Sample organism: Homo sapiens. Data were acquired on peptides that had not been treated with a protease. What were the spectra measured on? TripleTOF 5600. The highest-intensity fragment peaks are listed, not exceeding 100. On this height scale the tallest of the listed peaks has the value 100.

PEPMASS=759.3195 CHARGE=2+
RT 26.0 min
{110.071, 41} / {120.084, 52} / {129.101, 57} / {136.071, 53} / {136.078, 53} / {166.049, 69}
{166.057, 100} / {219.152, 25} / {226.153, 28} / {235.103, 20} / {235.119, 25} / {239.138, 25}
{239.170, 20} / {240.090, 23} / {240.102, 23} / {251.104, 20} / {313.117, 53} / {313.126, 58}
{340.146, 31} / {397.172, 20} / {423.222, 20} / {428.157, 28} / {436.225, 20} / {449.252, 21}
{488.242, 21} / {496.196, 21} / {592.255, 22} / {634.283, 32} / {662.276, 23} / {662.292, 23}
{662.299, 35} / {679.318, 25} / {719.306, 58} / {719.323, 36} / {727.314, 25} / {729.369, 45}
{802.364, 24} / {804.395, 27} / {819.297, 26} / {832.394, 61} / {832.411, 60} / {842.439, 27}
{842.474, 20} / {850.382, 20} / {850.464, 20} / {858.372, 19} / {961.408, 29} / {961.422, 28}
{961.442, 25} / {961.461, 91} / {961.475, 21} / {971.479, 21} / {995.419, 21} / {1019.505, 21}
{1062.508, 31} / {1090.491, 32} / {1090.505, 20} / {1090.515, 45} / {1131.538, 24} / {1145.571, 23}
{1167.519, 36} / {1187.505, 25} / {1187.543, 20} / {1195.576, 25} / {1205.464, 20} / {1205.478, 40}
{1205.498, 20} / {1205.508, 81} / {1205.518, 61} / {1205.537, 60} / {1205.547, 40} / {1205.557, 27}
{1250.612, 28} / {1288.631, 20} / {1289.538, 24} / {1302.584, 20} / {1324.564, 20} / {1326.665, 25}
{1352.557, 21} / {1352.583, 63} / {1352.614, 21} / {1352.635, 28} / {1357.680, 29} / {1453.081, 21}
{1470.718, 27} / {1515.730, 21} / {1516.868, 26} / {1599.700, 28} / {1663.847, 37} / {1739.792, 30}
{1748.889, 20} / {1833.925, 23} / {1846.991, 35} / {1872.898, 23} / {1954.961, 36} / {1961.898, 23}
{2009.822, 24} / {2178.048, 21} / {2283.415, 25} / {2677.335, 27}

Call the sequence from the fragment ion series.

Neutral precursor mass: 1516.624 Da, from m/z 759.3195 at charge 2+.

Beginning at water plus a proton (19.018), read the y ions from the C-terminus:
y1 166.057: +147.039 = M(+15.99)
y2 313.126: +147.069 = F
y3 428.157: +115.031 = D
MH+ - last y ion: 1089.47 = unidentified residues

b-ion ladder, read starting at the N-terminus, from a single proton (1.007):
b ion 340.146: +339.139 = unidentified residues
b ion 397.172: +57.026 = G
b ion 662.292: +265.120 = a gap that may be H + Q (this step gives no order)
b ion 719.306: +57.014 = G
b ion 832.394: +113.088 = L/I
b ion 961.442: +129.048 = E
b ion 1090.491: +129.049 = E
b ion 1205.508: +115.017 = D
b ion 1352.583: +147.075 = F
The last b ion falls 147.04 short of MH+ minus water, which corresponds to M(+15.99)

Reading, N- to C-terminus: [339.139 Da]G[265.120 Da]GLEEDFM(ox) (unresolved stretches are given as masses). I and L are not distinguished.

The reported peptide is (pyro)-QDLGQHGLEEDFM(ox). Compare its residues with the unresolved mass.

The gap of 339.139 is (pyro)-QDL, calculated 339.143.
The gap of 265.120 is QH, calculated 265.117.
Total: 1516.614 Da calculated, 1516.624 Da from the precursor.

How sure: very strong, 99%
What each peak is:
ion	m/z
y1	166.057
b11	1205.508
b12	1352.583
b8	832.394
y2	313.126
b7	719.306
H immonium	110.071
b10	1090.491
b3	340.146
y3	428.157
a8	804.395
b11-H2O	1187.505
precursor-CH4SO 2+	727.314
b9	961.442
b6	662.292
b4	397.172